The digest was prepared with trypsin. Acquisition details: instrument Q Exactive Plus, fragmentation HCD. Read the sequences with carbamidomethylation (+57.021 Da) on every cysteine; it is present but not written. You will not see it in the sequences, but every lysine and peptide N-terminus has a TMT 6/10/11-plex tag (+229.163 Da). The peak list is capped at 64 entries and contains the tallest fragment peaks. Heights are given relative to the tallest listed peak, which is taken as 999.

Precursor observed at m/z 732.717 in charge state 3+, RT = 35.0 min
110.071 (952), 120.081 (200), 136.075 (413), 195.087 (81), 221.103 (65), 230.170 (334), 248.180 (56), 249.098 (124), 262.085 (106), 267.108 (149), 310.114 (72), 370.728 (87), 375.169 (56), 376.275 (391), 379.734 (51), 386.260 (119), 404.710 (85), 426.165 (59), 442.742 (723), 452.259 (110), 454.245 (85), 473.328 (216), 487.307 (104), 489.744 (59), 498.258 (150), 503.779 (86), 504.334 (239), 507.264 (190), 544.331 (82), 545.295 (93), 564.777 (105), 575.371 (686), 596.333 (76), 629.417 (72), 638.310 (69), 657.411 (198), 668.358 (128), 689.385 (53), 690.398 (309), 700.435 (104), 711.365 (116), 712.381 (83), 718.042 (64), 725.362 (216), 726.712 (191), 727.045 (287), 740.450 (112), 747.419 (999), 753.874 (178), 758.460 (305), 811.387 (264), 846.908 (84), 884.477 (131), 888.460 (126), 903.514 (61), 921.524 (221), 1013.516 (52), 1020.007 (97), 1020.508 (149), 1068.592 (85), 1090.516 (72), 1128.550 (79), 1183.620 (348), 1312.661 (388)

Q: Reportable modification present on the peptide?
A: No modification to report.

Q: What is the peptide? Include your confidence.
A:
1. GVTGLTYFDEHGDAQK (99%)

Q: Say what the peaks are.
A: Imm-H 110.071, Imm-F 120.081, Imm-Y 136.075, internal HG 195.087, tag ion 230.170, internal EH-H2O 249.098, internal EH 267.108, internal HGD 310.114, y1 376.275, b2 386.260, internal YFD 426.165, y6 2+ 442.742, b3 487.307, y7-H2O 2+ 498.258, y2 504.334, y7 2+ 507.264, b4 544.331, y8 2+ 564.777, y3 575.371, a5 629.417, y9 2+ 638.310, b5 657.411, y4 690.398, b11 2+ 725.362, p-H2O 3+ 726.712, p-NH3 3+ 727.045, b6-H2O 740.450, y5 747.419, b12 2+ 753.874, b6 758.460, b13 2+ 811.387, b14 2+ 846.908, y6 884.477, b7-H2O 903.514, b7 921.524, y7 1013.516, b8 1068.592, y8 1128.550, b9 1183.620, b10 1312.661

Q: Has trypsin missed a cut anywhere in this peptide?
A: None present.

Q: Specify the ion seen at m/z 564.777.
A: The ion y8 2+ gives the peak at m/z 564.777; it corresponds to the last 8 residues (DEHGDAQK), charge 2+.